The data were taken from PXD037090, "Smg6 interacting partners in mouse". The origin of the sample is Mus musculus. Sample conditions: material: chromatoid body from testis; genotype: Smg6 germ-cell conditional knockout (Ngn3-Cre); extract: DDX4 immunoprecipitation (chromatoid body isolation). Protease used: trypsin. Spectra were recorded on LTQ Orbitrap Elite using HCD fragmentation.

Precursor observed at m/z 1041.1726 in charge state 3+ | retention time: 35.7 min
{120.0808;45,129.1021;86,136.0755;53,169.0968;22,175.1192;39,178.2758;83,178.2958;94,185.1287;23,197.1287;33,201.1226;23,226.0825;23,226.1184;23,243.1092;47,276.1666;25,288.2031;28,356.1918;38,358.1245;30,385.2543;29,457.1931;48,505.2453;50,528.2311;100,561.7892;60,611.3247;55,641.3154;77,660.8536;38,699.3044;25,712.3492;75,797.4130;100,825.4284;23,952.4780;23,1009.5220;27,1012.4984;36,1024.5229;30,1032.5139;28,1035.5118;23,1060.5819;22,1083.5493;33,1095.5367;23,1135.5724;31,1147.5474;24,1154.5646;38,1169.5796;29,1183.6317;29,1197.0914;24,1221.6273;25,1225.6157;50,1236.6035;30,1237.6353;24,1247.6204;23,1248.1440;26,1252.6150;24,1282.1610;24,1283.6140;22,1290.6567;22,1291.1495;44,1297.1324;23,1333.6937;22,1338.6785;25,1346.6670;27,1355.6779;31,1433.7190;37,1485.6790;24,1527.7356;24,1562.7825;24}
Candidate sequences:
1. [+42.0106]-ADEVALALQAAGSPSAAAAMEAASQPADEPLR | 99%
Formula: C131H213N37O49S
Error: -2.4 ppm
Explained intensity: 38%
From protein: NAD-dependent protein deacetylase sirtuin-1 (Sirt1, Q923E4)
Residues: 2-33
Species: Mus musculus
Order not fixed by the main ion series: A1-E3, Q9-A10, A11-A18, A19-M20, S24-Q25, P26-E29
Peaks accounted for: 175.1192 y1 | 288.2031 y2 | 385.2543 y3 | 797.4130 y7 | 1012.4984 y9 | 1083.5493 y10 | 1154.5646 y11 | 1283.6140 y12 | 1485.6790 y14 | 358.1245 b3 | 457.1931 b4 | 528.2311 b5 | 641.3154 b6 | 712.3492 b7 | 825.4284 b8 | 1024.5229 b10 | 611.3247 y5-18 | 1197.0914 y25-17^2 | 1135.5724 b12-17 | 1221.6273 b13-18 | 1035.5118 p-17^3